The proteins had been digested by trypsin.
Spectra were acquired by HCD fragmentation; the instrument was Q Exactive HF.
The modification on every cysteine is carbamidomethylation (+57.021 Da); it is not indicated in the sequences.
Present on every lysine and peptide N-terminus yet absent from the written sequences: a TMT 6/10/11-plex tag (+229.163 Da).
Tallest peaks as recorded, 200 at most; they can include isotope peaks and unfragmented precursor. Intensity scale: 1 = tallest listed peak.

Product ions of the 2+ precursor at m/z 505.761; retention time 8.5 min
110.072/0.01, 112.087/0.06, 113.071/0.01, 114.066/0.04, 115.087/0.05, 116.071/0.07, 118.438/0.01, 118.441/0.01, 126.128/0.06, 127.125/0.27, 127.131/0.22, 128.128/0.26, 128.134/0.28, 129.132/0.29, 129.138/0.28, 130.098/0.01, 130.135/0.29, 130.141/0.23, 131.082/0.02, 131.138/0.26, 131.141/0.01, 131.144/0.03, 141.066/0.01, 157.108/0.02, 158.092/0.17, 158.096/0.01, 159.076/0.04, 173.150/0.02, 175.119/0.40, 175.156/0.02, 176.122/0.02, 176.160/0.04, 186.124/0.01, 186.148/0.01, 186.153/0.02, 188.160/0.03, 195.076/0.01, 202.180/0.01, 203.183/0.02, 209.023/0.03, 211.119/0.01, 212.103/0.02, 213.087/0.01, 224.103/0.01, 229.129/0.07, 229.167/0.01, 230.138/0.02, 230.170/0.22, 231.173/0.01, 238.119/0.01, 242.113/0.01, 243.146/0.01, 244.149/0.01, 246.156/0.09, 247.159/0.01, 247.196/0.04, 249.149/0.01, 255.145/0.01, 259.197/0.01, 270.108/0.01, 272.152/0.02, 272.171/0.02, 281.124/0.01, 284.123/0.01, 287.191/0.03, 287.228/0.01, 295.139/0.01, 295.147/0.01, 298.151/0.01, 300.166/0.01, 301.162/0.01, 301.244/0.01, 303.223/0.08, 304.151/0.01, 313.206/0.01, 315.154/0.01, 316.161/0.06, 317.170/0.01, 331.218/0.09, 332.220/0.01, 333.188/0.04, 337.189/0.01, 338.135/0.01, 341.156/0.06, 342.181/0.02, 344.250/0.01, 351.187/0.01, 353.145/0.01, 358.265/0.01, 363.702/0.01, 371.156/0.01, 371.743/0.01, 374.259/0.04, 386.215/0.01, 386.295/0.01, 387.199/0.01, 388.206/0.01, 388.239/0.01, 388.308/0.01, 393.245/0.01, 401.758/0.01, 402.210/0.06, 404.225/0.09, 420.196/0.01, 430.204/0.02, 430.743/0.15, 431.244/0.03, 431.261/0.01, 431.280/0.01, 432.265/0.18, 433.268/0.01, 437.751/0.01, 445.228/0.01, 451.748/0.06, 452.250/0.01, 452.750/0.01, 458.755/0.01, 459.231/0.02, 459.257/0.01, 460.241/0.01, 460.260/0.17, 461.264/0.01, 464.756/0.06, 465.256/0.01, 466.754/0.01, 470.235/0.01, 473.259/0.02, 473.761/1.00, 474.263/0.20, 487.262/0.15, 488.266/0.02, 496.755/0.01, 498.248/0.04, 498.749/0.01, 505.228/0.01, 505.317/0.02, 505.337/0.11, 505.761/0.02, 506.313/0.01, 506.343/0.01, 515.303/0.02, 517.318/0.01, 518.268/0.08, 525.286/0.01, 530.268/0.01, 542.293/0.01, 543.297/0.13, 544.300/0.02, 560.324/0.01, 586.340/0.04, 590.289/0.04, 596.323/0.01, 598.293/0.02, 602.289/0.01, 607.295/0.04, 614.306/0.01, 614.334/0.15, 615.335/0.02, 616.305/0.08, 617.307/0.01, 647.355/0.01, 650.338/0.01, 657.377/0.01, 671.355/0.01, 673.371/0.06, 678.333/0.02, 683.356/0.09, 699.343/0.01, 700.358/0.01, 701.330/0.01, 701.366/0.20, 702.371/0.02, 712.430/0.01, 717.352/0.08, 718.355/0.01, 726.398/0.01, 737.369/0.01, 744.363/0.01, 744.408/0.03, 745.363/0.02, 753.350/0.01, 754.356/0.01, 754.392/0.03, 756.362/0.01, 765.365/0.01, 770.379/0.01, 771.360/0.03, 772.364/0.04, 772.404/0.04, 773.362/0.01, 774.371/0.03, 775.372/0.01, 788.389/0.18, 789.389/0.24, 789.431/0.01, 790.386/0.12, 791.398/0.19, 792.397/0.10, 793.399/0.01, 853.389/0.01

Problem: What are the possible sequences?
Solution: TEM[+15.9949]ASAR
Match confidence: 99%

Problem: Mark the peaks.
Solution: 175.12 y_1 +R, 246.16 y_2 +A, 333.19 y_3 +S, 404.23 y_4 +A, 331.22 b_1 +T, 460.26 b_2 +E, 607.30 b_3 +M[+15.9949], 678.33 b_4 +A, 765.37 b_5 +S, 157.11 y_1-18, 158.09 y_1-17, 229.13 y_2-17, 316.16 y_3-17, 386.22 y_4-18, 387.20 y_4-17, 487.26 y_5-64, 616.31 y_6-64, 543.30 b_3-64, 614.33 b_4-64, 701.37 b_5-64, 772.40 b_6-64, 303.22 a_1, 432.27 a_2, 650.34 a_4, 737.37 a_5, 473.76 precursor-64^2, 496.76 precursor-18^2, 505.76 precursor^2, 112.09 Imm-R-17, 230.17 whole tag, 126.13 tag reporter, 127.13 tag reporter, 127.13 tag reporter, 128.13 tag reporter, 128.13 tag reporter, 129.13 tag reporter, 129.14 tag reporter, 130.14 tag reporter, 130.14 tag reporter, 131.14 tag reporter, 131.14 tag reporter, 131.14 tag reporter, 176.12 y_1 13C, 231.17 whole tag 13C, 247.16 y_2 13C, 332.22 b_1 13C, 433.27 a_2 13C, 461.26 b_2 13C, 474.26 precursor-64^2 13C, 488.27 y_5-64 13C, 544.30 b_3-64 13C, 615.34 b_4-64 13C, 617.31 y_6-64 13C, 702.37 b_5-64 13C